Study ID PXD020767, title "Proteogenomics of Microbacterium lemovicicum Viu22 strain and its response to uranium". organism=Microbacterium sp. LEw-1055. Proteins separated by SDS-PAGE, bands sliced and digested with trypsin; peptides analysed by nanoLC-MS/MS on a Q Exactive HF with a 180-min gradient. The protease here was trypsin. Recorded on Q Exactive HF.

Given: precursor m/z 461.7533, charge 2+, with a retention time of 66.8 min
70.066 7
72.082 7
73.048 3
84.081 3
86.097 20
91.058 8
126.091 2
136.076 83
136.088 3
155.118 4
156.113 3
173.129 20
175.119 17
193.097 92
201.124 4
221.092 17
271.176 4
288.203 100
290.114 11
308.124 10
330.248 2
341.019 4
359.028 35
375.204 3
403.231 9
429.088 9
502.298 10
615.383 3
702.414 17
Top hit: GYSLVDIR
Probability correct: 99%
Competing matches: n/a
PTMs: none; Elemental formula: C41H67N11O13; Monoisotopic mass: 921.4920 Da; Precursor mass error: +0.1 ppm; Intensity explained: 83%; Bonds covered: 6 of 7; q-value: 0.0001; Precursor neutral mass: 921.492 Da
Annotation:
70.066 7 unknown
72.082 7 immonium V
73.048 3 unknown
84.081 3 unknown
86.097 20 immonium L/I
91.058 8 unknown
126.091 2 unknown
136.076 83 immonium Y
136.088 3 unknown
155.118 4 unknown
156.113 3 unknown
173.129 20 SL-CO internal
175.119 17 y1
193.097 92 a2
201.124 4 SL internal
221.092 17 b2
271.176 4 y2-NH3
288.203 100 y2
290.114 11 b3-H2O
308.124 10 b3
330.248 2 unknown
341.019 4 unknown
359.028 35 unknown
375.204 3 unknown
403.231 9 y3
429.088 9 unknown
502.298 10 y4
615.383 3 y5
702.414 17 y6